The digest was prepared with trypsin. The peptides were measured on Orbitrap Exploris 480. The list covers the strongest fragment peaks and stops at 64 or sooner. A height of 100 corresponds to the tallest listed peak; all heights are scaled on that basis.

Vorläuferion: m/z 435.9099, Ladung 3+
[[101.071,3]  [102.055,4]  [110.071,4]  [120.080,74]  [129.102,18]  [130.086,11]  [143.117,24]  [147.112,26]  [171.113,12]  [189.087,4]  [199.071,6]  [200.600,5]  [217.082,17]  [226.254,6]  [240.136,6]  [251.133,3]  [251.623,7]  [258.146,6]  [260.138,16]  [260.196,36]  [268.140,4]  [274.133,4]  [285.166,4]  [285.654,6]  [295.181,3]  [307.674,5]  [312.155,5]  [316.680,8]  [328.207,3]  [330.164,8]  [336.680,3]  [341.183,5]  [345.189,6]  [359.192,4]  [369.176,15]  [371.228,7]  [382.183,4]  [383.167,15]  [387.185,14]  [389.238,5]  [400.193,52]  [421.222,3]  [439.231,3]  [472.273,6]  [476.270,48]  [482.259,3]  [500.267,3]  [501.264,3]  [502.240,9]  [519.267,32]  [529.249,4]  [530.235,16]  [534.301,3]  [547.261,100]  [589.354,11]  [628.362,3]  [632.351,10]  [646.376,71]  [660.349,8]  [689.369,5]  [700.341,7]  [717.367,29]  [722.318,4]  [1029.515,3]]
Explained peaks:
147.112 → y1+
260.196 → y2+
389.238 → y3+
476.270 → y4+
589.354 → y5+
295.181 → y5++
646.376 → y6+
285.166 → b2+
400.193 → b3+
200.600 → b3++
547.261 → b4+
274.133 → b4++
660.349 → b5+
717.367 → b6+
129.102 → y1-H2O+
130.086 → y1-NH3+
371.228 → y3-H2O+
628.362 → y6-H2O+
268.140 → b2-NH3+
382.183 → b3-H2O+
383.167 → b3-NH3+
529.249 → b4-H2O+
530.235 → b4-NH3+
700.341 → b6-NH3+
101.071 → a1+
519.267 → a4+
632.351 → a5+
689.369 → a6+
143.117 → internal LG-CO
171.113 → internal LG
189.087 → internal SE-CO
199.071 → internal SE-H2O
217.082 → internal SE
240.136 → internal GLS-H2O
258.146 → internal GLS
312.155 → internal LSE-H2O
330.164 → internal LSE
387.185 → internal GLSE
102.055 → immonium E
120.080 → immonium F
Possible peptides: {"QRDFLGLSEIK": 0.99}
Formula: C58H96N16O18
Share of listed intensity explained: 84%
Cleavages seen: 9 of 10
Observed mass: 1304.708 Da
Order not fixed by the main ion series: Q1-R2